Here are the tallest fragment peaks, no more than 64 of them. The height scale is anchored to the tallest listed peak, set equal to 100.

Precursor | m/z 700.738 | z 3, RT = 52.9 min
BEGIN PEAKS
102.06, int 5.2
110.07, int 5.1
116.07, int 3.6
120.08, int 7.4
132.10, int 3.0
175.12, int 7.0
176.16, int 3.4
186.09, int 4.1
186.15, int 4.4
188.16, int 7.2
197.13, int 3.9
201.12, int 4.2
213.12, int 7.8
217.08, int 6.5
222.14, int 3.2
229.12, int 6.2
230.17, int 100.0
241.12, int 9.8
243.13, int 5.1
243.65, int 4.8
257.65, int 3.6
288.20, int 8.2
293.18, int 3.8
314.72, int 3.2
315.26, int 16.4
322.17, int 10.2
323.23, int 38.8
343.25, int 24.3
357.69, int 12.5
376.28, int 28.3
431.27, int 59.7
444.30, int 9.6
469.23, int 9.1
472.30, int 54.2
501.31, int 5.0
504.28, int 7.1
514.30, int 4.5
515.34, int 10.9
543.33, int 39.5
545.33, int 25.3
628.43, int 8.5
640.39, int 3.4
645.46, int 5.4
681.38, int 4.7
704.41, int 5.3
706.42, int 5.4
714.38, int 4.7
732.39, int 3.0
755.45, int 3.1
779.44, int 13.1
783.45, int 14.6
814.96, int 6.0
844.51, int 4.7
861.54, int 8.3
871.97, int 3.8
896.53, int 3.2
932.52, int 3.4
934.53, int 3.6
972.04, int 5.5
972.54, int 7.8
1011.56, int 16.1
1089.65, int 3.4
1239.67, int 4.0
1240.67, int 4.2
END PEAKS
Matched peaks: 376.28 y1, 645.46 y3, 323.23 y3(2+), 861.54 y5, 431.27 y5(2+), 1089.65 y7, 545.33 y7(2+), 779.44 y11(2+), 814.96 y12(2+), 343.25 b1, 472.30 b2, 543.33 b3, 640.39 b4, 783.45 b5, 896.53 b6, 1011.56 b7, 1239.67 b9, 628.43 y3-NH3, 314.72 y3-NH3(2+), 844.51 y5-NH3, 315.26 a1, 444.30 a2, 515.34 a3, 755.45 a5, 201.12 int. LD-CO, 213.12 int. PE(me)-CO, 217.08 int. SE, 229.12 int. LD, 241.12 int. PE(me), 243.13 int. EL, 469.23 int. PE(me)LD, 102.06 Imm-E, 230.17 whole tag, 1240.67 b9 M+1
Call: (tmt)-LEAPE(me)LDLDSELRK(tmt) - fairly high, 90%
Modifications: a TMT 6/10/11-plex tag on the N-terminus, methylation on E5 and a TMT 6/10/11-plex tag on K14
Monoisotopic mass: 2099.1880 Da
Matched intensity: 78%
Bond coverage: 10 of 13
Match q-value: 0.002
Source protein: Titin (Ttn, A2ASS6)
Species: Mus musculus
Observed mass: 2099.192 Da
Order not shown by the fragments: L8-D9, S10-E11, L12-R13

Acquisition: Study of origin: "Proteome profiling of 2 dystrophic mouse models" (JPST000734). Sample organism: Mus musculus. The sample was digested using trypsin. The peptide ions were fragmented by HCD; the mass spectrometer was Q Exactive.